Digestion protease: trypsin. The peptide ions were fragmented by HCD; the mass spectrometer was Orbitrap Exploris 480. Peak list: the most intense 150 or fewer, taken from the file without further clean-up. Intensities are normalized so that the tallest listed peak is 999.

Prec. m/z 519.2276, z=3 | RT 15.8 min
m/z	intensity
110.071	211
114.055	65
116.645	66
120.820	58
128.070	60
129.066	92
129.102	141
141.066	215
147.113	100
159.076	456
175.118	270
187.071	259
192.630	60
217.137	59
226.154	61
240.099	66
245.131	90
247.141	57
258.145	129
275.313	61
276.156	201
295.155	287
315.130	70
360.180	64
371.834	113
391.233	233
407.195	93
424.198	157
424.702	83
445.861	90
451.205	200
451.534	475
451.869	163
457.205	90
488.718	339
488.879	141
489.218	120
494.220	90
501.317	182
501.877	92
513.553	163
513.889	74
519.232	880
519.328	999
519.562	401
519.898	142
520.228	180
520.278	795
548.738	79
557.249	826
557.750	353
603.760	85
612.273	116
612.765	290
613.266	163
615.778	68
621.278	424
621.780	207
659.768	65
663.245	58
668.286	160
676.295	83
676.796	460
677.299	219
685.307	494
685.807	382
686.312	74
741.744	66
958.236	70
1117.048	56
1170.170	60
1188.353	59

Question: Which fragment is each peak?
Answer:
y1 +R	175.118
y4++ +ERE	295.155
y6++ +EE	424.198
y7++ +E	488.718
y8++ +H	557.249
y9++ +Q	621.278
y10++ +Q	685.307
y10+++	457.205
b2 +GE	187.071
b3 +Q	315.130
y8-NH3++	548.738
y9-H2O++	612.273
y9-NH3++	612.765
y10-H2O++	676.295
y10-NH3++	676.796
a2	159.076
precursor-NH3+++	513.553
precursor+++	519.232
immonium H	110.071
y6++ isotope	424.702
y7++ isotope	489.218
precursor-NH3+++ isotope	513.889
precursor+++ isotope	519.562
precursor+++ 2nd isotope	519.898
precursor+++ 3rd isotope	520.228
y8++ isotope	557.750
y9-NH3++ isotope	613.266
y9++ isotope	621.780
y10-NH3++ isotope	677.299
y10++ isotope	685.807
y10++ 2nd isotope	686.312

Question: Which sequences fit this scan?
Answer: GEQQHEEEERER [near certain, 99%]